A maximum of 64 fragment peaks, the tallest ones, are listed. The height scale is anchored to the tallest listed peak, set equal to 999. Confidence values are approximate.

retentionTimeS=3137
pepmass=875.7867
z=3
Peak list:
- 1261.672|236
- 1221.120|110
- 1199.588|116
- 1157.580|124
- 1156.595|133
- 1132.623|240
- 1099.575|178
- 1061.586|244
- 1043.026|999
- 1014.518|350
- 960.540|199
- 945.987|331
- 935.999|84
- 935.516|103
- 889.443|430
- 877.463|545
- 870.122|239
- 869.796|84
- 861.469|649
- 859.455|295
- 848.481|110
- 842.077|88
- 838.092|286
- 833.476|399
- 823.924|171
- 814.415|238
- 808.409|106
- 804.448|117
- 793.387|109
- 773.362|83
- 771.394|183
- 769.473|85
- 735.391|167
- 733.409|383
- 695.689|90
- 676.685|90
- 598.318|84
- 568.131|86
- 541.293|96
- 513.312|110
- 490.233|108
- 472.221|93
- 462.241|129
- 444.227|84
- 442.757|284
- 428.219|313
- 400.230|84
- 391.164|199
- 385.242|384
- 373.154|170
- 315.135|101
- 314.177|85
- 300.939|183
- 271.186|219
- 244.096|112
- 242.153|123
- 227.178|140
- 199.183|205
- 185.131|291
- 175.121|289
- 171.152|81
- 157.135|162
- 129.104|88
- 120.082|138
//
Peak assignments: 175.121 (y1 +R) | 271.186 (y4++ +PLR) | 769.473 (y6 +VE) | 385.242 (y6++) | 442.757 (y7++ +D) | 823.924 (y14++) | 889.443 (y15++ +M) | 945.987 (y16++ +I) | 1014.518 (y17++ +H) | 1043.026 (y18++ +G) | 1099.575 (y19++ +I) | 1156.595 (y20++ +N) | 771.394 (y20+++) | 1221.120 (y21++ +E) | 814.415 (y21+++) | 838.092 (y22+++ +A) | 185.131 (b2 +IA) | 314.177 (b3 +E) | 428.219 (b4 +N) | 735.391 (b7 +IGH) | 848.481 (b8 +I) | 157.135 (a2) | 242.153 (internal-QI) | 244.096 (internal-EN) | 315.135 (internal-AEN)
Peptide candidates:
- IAENIGHIMTSSMQIDDVEPLRR (confident)
PTMs: none; Elemental formula: C110H185N33O37S2; Explained intensity: 48%; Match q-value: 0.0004; From protein: Class I SAM-dependent methyltransferase (C122C_1184, A0A9Q3XVE5); Residues: 295-317; Organism: Leuconostoc gasicomitatum; Order taken from the database: T10-D16, V18-E19, P20-R22

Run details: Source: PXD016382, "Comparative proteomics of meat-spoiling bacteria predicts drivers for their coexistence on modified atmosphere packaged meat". Experimental condition: material: bacterial cells; medium: meat simulation medium; time: exponential growth phase. The peptides result from digestion with trypsin. The fragmentation method was HCD, and the measurements were made on Q Exactive HF-X.